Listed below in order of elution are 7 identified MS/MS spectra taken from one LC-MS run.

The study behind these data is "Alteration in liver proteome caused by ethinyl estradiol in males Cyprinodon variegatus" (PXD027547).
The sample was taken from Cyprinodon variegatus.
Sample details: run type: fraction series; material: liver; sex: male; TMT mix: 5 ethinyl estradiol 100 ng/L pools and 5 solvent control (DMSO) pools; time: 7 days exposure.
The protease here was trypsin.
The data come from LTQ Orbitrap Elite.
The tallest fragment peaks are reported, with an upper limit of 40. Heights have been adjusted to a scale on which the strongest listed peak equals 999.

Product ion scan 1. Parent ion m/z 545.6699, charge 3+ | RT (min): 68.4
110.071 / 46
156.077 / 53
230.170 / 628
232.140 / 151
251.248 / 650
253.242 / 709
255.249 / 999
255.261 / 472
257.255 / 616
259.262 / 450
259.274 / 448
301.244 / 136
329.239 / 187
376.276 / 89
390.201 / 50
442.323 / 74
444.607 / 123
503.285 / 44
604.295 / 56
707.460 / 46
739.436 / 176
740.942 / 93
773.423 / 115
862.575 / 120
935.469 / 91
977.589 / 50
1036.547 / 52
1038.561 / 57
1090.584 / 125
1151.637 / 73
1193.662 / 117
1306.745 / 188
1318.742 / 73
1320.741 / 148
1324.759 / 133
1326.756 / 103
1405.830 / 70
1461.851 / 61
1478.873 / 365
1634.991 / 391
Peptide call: (tmt)-VISEDEK(tmt)K(tmt)
Confidence: probable, 90%
Alternative assignments: none
Neutral mass: 1633.988 Da
Fragment matches:
* 376.276 = y1
* 862.575 = y3
* 329.239 = b1
* 442.323 = b2
* 773.423 = b5
* 301.244 = a1
* 1634.991 = precursor
* 230.170 = tag ion

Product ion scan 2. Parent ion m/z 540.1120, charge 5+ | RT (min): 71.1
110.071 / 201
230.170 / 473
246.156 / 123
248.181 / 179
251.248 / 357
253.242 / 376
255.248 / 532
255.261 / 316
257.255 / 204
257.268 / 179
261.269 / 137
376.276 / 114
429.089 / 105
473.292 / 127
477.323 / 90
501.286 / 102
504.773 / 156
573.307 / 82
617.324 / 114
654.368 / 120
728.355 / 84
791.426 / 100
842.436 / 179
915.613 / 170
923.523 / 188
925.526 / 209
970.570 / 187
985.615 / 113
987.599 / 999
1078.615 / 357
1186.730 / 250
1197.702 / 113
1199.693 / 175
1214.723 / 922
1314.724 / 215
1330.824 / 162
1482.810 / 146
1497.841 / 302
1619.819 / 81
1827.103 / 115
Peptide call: (tmt)-K(tmt)REDINPADK(tmt)PQIEEAR
Confidence: probable, 90%
Alternative assignments: none
Neutral mass: 2695.524 Da
Fragment matches:
* 246.156 = y2
* 617.324 = y5
* 842.436 = y7
* 1199.693 = y8
* 1314.724 = y9
* 1482.810 = y11
* 987.599 = b4
* 1214.723 = b6
* 1497.841 = b9
* 728.355 = y6-NH3
* 970.570 = b4-NH3
* 1197.702 = b6-NH3
* 1186.730 = a6
* 230.170 = tag ion

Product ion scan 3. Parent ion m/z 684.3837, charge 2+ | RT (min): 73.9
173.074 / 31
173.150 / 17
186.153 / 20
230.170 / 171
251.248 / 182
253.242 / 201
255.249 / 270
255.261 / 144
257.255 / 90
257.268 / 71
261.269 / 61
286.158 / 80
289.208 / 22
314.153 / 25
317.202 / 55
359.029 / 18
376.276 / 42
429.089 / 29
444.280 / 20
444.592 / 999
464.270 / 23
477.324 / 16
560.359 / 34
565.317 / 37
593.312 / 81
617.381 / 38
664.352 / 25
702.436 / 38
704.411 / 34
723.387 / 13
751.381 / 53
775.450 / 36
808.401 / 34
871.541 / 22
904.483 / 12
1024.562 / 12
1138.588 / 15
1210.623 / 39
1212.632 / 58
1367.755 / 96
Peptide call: (tmt)-SFEASGPSK(tmt)
Confidence: confident, 99%
Alternative assignments: none
Neutral mass: 1366.753 Da
Fragment matches:
* 376.276 = y1
* 560.359 = y3
* 617.381 = y4
* 704.411 = y5
* 775.450 = y6
* 904.483 = y7
* 317.202 = b1
* 464.270 = b2
* 593.312 = b3
* 664.352 = b4
* 751.381 = b5
* 808.401 = b6
* 289.208 = a1
* 565.317 = a3
* 723.387 = a5
* 1367.755 = precursor
* 230.170 = tag ion

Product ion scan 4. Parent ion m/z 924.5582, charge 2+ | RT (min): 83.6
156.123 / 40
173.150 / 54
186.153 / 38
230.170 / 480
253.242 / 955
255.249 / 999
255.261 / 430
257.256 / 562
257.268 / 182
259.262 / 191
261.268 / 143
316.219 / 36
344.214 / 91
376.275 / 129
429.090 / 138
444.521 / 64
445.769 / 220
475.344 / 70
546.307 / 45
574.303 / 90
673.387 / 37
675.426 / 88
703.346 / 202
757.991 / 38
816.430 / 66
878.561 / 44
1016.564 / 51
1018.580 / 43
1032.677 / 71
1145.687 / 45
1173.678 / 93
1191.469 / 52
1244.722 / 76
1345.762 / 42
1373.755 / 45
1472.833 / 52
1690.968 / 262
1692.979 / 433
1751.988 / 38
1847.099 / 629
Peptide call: (tmt)-NTEELK(tmt)AEVK(tmt)
Confidence: confident, 99%
Alternative assignments: none
Neutral mass: 1847.102 Da
Fragment matches:
* 376.275 = y1
* 475.344 = y2
* 675.426 = y4
* 1032.677 = y5
* 344.214 = b1
* 574.303 = b3
* 703.346 = b4
* 816.430 = b5
* 1173.678 = b6
* 1244.722 = b7
* 1373.755 = b8
* 1472.833 = b9
* 316.219 = a1
* 546.307 = a3
* 1145.687 = a6
* 1345.762 = a8
* 230.170 = tag ion

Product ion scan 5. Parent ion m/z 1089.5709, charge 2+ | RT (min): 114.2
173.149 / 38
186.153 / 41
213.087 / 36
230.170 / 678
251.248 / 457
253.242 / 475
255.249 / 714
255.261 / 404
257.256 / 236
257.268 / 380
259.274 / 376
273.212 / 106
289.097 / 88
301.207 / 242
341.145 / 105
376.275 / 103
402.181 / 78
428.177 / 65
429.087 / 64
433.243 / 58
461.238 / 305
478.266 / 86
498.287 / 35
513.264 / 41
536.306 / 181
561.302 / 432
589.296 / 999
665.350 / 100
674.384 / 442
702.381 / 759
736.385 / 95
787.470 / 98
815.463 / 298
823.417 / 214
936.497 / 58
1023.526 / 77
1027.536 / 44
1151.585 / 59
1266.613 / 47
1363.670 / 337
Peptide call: (tmt)-AC(cam)QLIPDQSLSAEC(cam)K(tmt)
Confidence: confident, 99%
Alternative assignments: none
Neutral mass: 2177.127 Da
Fragment matches:
* 376.275 = y1
* 536.306 = y2
* 665.350 = y3
* 736.385 = y4
* 823.417 = y5
* 936.497 = y6
* 1023.526 = y7
* 1151.585 = y8
* 1266.613 = y9
* 1363.670 = y10
* 301.207 = b1
* 461.238 = b2
* 589.296 = b3
* 702.381 = b4
* 815.463 = b5
* 1027.536 = b7
* 273.212 = a1
* 433.243 = a2
* 561.302 = a3
* 674.384 = a4
* 787.470 = a5
* 213.087 = internal PD
* 289.097 = internal C(cam)Q
* 341.145 = internal PDQ
* 402.181 = internal C(cam)QL
* 428.177 = internal PDQS
* 230.170 = tag ion

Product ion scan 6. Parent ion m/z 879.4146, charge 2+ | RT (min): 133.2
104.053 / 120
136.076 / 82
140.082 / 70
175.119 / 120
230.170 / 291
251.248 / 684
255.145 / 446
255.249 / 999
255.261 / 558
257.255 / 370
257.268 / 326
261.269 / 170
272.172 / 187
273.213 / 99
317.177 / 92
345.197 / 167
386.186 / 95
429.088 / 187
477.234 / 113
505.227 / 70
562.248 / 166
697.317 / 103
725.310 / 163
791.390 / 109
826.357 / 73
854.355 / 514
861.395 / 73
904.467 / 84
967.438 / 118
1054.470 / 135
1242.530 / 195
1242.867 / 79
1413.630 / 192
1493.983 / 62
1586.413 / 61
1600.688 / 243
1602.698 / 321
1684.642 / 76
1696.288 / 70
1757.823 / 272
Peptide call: (tmt)-DC(cam)GYEISMGLMPR
Confidence: confident, 99%
Alternative assignments: none
Neutral mass: 1756.815 Da
Fragment matches:
* 175.119 = y1
* 272.172 = y2
* 791.390 = y7
* 904.467 = y8
* 1413.630 = y12
* 345.197 = b1
* 505.227 = b2
* 562.248 = b3
* 725.310 = b4
* 854.355 = b5
* 967.438 = b6
* 1054.470 = b7
* 1242.530 = b9
* 255.145 = y2-NH3
* 386.186 = y3-NH3
* 477.234 = a2
* 697.317 = a4
* 826.357 = a5
* 1757.823 = precursor
* 104.053 = imm. M
* 136.076 = imm. Y
* 230.170 = tag ion

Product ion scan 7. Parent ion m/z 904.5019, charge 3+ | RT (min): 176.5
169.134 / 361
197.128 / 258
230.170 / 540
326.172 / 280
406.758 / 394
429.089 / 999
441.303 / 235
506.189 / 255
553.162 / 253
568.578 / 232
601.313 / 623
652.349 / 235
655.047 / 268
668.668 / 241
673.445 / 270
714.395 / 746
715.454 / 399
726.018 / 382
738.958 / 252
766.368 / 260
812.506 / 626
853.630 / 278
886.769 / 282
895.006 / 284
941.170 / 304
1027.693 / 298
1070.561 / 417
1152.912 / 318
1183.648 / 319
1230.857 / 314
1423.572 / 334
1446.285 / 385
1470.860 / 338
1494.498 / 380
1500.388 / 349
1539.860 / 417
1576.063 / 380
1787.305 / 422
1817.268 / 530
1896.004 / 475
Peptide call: (tmt)-GAQDIINELPVEYVEPPELK(tmt)
Confidence: probable, 90%
Alternative assignments: none
Neutral mass: 2710.484 Da
Fragment matches:
* 715.454 = y4
* 812.506 = y5
* 406.758 = y5(2+)
* 601.313 = b4
* 714.395 = b5
* 1070.561 = b8
* 1183.648 = b9
* 326.172 = internal PVE
* 230.170 = tag ion